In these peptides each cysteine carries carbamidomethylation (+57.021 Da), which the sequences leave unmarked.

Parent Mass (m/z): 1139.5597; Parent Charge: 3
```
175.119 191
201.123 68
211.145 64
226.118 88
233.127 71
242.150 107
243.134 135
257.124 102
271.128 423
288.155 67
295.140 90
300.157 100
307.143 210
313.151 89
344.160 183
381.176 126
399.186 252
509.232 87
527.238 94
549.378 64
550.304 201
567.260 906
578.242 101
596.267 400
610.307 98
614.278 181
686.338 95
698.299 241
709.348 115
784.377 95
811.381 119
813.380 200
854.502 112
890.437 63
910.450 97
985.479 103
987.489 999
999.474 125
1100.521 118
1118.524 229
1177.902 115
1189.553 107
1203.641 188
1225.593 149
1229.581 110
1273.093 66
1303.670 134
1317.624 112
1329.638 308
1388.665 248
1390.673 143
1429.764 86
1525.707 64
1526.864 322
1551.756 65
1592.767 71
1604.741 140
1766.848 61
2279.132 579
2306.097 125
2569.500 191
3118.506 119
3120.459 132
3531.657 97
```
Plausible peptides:
1) LELPQYTASGSDVENPYTLIDSLVLMPYCK (0.90)
Formula: C153H238N34O50S2; Calculated monoisotopic mass: 3415.6567 Da; Precursor error: +0.2 ppm; Cleavages seen: 8 of 29; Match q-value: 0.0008; Measured neutral mass: 3415.657 Da; Residues the ladder does not order: L1-E2, L3-N15, P16-I20, D21-L23, P27-Y28, C29-K30
Fragment ions: 243.134 [b2], 307.143 [y2], 567.260 [y4], 698.299 [y5], 811.381 [y6], 910.450 [y7], 1225.593 [y10], 1604.741 [b15]

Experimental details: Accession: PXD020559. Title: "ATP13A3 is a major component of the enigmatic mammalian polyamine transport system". Sampled organism(s): Cricetulus griseus. The sample: strain: CHO cells; material: cells; extract: membrane fraction. enzyme=trypsin. Measurements were performed with Q Exactive HF as the instrument. Where isotope peaks gave a fragment's charge, it was converted to its singly charged m/z.